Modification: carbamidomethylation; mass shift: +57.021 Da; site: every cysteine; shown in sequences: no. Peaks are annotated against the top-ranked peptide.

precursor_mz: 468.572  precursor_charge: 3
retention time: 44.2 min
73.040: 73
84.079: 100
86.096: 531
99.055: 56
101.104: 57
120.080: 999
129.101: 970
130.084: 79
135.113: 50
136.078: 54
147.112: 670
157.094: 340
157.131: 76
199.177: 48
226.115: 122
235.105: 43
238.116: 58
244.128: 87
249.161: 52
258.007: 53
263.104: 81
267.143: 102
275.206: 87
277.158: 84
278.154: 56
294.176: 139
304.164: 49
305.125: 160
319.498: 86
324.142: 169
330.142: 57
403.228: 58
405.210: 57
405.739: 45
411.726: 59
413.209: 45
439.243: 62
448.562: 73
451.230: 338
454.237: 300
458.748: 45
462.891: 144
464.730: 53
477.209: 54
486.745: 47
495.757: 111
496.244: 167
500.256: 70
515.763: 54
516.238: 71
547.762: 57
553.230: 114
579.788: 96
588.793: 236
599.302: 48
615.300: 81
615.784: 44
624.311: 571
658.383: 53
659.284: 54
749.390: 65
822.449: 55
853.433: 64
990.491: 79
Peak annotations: 84.08 K-NH3 immonium | 86.10 L/I immonium | 120.08 F immonium | 129.10 a(1) | 130.08 y(1)-NH3 | 147.11 y(1) | 157.09 b(1) | 244.13 internal DK | 275.21 y(2) | 324.14 internal WH | 462.89 prec-NH3^3 | 486.75 y(9)-H2O^2 | 495.76 y(9)^2 | 579.79 y(10)-H2O^2 | 588.79 y(10)^2 | 615.30 y(11)-H2O^2 | 615.78 y(11)-NH3^2 | 624.31 y(11)^2 | 749.39 y(7)-NH3 | 853.43 y(8) | 990.49 y(9)
Leading candidate: [Carbamyl]-LAWHSAGTFDKK
Posterior probability: 85%
Other possibilities: anything else, 15%
Modifications: carbamylation on the N-terminus
Share of listed intensity explained: 62%
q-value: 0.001
Neutral mass: 1402.694 Da
Order taken from the database: S5-D10

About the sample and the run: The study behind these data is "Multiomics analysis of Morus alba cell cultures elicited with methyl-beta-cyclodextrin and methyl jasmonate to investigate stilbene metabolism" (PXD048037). The specimen is from Morus alba. The sample: material: suspension culture cells; extract: total protein, phenol extraction, tryptic digest. The peptides come from proteins digested with trypsin. MS/MS on 6550 iFunnel Q-TOF LC/MS, fragmentation by CID.